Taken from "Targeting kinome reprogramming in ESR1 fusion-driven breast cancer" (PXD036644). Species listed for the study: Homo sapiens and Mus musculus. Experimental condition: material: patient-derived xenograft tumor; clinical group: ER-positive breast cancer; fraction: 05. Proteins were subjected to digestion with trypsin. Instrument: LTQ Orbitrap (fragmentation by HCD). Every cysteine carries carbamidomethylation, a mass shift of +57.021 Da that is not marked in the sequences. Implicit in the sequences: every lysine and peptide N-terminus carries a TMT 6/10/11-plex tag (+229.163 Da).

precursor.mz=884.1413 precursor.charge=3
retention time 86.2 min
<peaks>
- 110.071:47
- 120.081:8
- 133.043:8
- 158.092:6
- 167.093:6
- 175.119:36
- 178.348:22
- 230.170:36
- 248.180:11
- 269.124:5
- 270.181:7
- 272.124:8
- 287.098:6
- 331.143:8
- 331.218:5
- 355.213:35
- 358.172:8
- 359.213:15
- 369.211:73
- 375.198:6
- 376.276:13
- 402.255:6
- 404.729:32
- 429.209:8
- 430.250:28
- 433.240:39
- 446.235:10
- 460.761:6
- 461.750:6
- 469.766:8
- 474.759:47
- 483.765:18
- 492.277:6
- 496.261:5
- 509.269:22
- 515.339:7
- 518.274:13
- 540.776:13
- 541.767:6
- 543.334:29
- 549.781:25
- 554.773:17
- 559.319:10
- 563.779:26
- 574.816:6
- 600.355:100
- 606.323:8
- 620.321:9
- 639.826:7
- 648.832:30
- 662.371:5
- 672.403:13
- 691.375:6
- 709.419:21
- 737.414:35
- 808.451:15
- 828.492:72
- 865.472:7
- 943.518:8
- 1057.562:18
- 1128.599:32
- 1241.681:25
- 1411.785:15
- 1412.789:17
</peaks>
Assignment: EAIGHAGTCLGILANDGVLLAAER
Confidence in the match: confident
Molecular formula: C111[13C]4H193N32[15N]O36S
Theoretical neutral mass: 2649.4111 Da
Matched intensity: 80%
Bond coverage: 21 of 23
Observed mass: 2649.402 Da
Peptide ends: one end was not made by the enzyme
Residues whose order the peaks leave open: G17-V18, A22-E23
Identified fragments:
600.355  b4
369.211  b5^2+
828.492  y8
474.759  b8-H2O^2+
110.071  Imm-H
433.240  b7^2+
230.170  intact tag
175.119  y1
737.414  b5
1128.599  y11
404.729  b6^2+
648.832  b11^2+
543.334  b3
430.250  b2
563.779  b9^2+
1241.681  y12
709.419  a5
483.765  b8^2+
1057.562  y10
554.773  b9-H2O^2+
1412.789  y14 isotope
1411.785  y14
359.213  b1
808.451  b6
672.403  y6
559.319  y5
446.235  y4
620.321  b10^2+
943.518  y9
133.043  Imm-C(cam)
429.209  y4-NH3
331.143  internal CLG
272.124  internal DGV
358.172  y3-NH3
515.339  a3
639.826  b11-H2O^2+
865.472  b7
270.181  internal GVL
375.198  y3
287.098  internal NDG
402.255  a2
158.092  y1-NH3
331.218  a1